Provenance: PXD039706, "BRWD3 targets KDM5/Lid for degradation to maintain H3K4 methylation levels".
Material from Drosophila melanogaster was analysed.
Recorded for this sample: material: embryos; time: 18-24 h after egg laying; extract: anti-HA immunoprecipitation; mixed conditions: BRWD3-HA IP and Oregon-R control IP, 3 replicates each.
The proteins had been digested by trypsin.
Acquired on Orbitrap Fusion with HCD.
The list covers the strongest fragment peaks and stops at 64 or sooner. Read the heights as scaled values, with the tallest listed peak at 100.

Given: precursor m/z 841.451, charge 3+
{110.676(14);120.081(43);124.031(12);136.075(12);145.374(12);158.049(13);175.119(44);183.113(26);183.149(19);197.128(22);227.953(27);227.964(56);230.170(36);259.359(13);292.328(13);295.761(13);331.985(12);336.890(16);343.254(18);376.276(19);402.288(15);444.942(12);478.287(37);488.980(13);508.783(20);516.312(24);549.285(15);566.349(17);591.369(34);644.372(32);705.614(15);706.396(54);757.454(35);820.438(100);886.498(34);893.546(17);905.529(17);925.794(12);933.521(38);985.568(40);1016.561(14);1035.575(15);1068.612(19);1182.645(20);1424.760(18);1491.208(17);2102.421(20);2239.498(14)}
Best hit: (tmt)-TFLDNLTELNM(ox)VEIQDIIR
Chance of being right: 99%
Modified residues: a TMT 6/10/11-plex tag on the N-terminus and oxidation on M11
Formula: C108[13C]4H185N26[15N]O36S
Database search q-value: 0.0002
Organism: Drosophila melanogaster
Residues whose order the peaks leave open: T1-F2, T7-M11, D16-I18
Peak labels:
imm F 120.081
y1 175.119
intact tag 230.170
b2 478.287
y4 516.312
b3 591.369
y5 644.372
b4 706.396
y6 757.454
b5 820.438
y7 886.498
a6 905.529
b6 933.521
y8 985.568
b7-H2O 1016.561
y10-CH4SO 1182.645